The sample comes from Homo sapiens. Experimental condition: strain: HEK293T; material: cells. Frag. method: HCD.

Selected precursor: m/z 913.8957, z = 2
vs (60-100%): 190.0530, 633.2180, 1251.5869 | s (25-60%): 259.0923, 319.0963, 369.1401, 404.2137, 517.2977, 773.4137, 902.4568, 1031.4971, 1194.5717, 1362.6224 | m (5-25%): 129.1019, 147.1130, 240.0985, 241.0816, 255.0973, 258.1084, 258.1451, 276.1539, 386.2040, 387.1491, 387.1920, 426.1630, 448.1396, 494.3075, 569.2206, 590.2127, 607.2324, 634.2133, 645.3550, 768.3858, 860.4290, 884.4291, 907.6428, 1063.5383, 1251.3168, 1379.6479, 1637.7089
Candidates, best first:
1. (+42.01)-M(+15.99)EEQGYEEQQIQEK, 99%
Calculated mass: 1825.7676 Da
Cleavages seen: 13 of 13
Neutral mass: 1825.777 Da
Order taken from the database: none
Peak identities: 147.1130 y1 | 276.1539 y2 | 404.2137 y3 | 517.2977 y4 | 645.3550 y5 | 773.4137 y6 | 902.4568 y7 | 1031.4971 y8 | 1194.5717 y9 | 1251.5869 y10 | 1379.6479 y11 | 1637.7089 y13 | 190.0530 b1 | 319.0963 b2 | 448.1396 b3 | 633.2180 b5 | 129.1019 y1-H2O | 258.1451 y2-H2O | 386.2040 y3-H2O | 387.1920 y3-NH3 | 1362.6224 y11-NH3 | 255.0973 b2-CH4SO | 569.2206 b5-CH4SO | 240.0985 internal-EQ-H2O | 241.0816 internal-EE-H2O | 258.1084 internal-EQ | 259.0923 internal-EE | 369.1401 internal-EEQ-H2O | 387.1491 internal-EEQ